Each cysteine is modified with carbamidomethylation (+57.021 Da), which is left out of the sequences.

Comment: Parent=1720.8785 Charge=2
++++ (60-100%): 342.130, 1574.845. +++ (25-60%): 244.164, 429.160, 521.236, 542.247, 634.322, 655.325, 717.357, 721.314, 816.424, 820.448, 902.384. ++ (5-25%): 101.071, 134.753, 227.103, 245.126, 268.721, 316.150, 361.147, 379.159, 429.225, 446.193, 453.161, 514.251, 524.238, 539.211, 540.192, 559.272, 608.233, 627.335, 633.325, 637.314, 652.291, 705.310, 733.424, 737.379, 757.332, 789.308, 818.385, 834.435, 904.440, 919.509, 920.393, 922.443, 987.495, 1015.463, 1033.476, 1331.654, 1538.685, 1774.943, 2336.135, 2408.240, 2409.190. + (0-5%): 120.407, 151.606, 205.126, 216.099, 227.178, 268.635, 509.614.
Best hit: YSQPEDSLIPFFEITVPESQLTVSQFTLPK
Est. probability: 90%
Alternatives: none found
Mods: none
Molecular formula: C160H242N34O50
Mass error: -0.4 ppm
Explained intensity: 54%
Bond coverage: 9 of 29
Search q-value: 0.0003
Organism: Homo sapiens
Neutral mass: 3439.742 Da
Order taken from the database: Y1-Q3, P4-L8, P10-I14, T15-V16, P17-T22, Q25-L28, P29-K30
Fragment assignments: y14 = 1574.85, internal PED = 342.13, internal PEDSLI = 655.33, internal PFFE = 521.24, b8-H2O = 902.38, internal PEDS = 429.16, internal PFFEI = 634.32, y7 = 820.45, y2 = 244.16, b8 = 920.39, b9 = 1033.48, b9-H2O = 1015.46, y21 = 2408.24, b3 = 379.16, y8 = 919.51, b3-H2O = 361.15, y16 = 1774.94, b7-H2O = 789.31, immonium Q = 101.07, y6 = 733.42, internal DSL = 316.15

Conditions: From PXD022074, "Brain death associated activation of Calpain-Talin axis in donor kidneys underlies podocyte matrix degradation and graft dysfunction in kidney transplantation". The sample is from Homo sapiens. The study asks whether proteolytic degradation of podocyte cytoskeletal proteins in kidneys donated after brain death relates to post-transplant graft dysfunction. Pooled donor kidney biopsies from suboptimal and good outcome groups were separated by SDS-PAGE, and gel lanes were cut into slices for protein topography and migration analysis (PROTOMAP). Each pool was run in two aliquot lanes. Recorded for this sample: run type: fraction series; material: kidney cortex biopsy, pooled; fraction: gel slice 03. The digestion used trypsin. The data come from Q Exactive HF.